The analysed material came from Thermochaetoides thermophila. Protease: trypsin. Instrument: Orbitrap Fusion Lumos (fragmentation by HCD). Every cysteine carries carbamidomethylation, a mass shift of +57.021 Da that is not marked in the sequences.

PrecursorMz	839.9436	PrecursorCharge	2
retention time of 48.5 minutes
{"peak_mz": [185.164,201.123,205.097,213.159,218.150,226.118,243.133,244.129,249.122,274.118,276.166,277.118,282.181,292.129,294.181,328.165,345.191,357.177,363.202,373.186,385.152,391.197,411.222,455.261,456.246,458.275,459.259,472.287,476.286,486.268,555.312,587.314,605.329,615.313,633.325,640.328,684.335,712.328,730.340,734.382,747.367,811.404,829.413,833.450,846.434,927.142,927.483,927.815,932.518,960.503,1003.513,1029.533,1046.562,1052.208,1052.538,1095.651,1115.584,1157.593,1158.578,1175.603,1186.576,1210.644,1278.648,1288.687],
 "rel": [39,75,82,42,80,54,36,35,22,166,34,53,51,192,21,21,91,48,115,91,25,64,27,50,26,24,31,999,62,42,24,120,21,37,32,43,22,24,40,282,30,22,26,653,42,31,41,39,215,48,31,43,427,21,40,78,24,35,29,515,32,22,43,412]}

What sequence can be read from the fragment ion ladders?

The precursor at m/z 839.9436, charge 2+, has a neutral mass of 1677.873 Da.

In the y series, reading runs from the C-terminus and begins at water plus a proton (19.018):
y2 276.166: +257.148 = maybe E + K, or R + T; order not shown
y4 472.287: +196.121 = maybe P + V; order not shown
y5 587.314: +115.027 = D
y6 734.382: +147.068 = F
y7 833.450: +99.068 = V
y8 932.518: +99.068 = V
y9 1046.562: +114.044 = N
y10 1175.603: +129.041 = E
y11 1288.687: +113.084 = L/I
Last y -> MH+ (whole peptide): 390.19 = a gap that this step does not resolve

Beginning at a proton (1.007), read the b ions from the N-terminus:
b2 205.097: +204.090 = maybe F + G; order not shown
b3 292.129: +87.032 = S
b4 391.197: +99.068 = V
b6 633.325: +242.128 = maybe E + L/I, or K + N; order not shown
b7 747.367: +114.042 = N
b8 846.434: +99.067 = V

The steps fix {204.090}SVLENVVFD{196.121}{257.148}, where a mass stands for residues that they leave open. L stands for leucine or isoleucine, which have the same mass.

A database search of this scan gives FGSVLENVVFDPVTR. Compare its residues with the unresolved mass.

The gap of 204.090 is FG, calculated 204.090.
The gap of 196.121 is PV, calculated 196.121.
The gap of 257.148 is TR, calculated 257.149.
Total: 1677.873 Da calculated, 1677.873 Da from the precursor.

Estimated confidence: confident, 99%
Peak labels:
276.166: y2
472.287: y4
587.314: y5
734.382: y6
833.450: y7
932.518: y8
1046.562: y9
1175.603: y10
1288.687: y11
205.097: b2
292.129: b3
391.197: b4
633.325: b6
747.367: b7
846.434: b8
455.261: y4-NH3
1029.533: y9-NH3
1157.593: y10-H2O
1158.578: y10-NH3
274.118: b3-H2O
373.186: b4-H2O
486.268: b5-H2O
615.313: b6-H2O
730.340: b7-NH3
829.413: b8-NH3
927.483: b9-H2O
363.202: a4
605.329: a6
185.164: internal-VL-CO
201.123: internal-VT
213.159: internal-VL
226.118: internal-GSV-H2O
243.133: internal-LE
244.129: internal-GSV
357.177: internal-LEN
456.246: internal-VLEN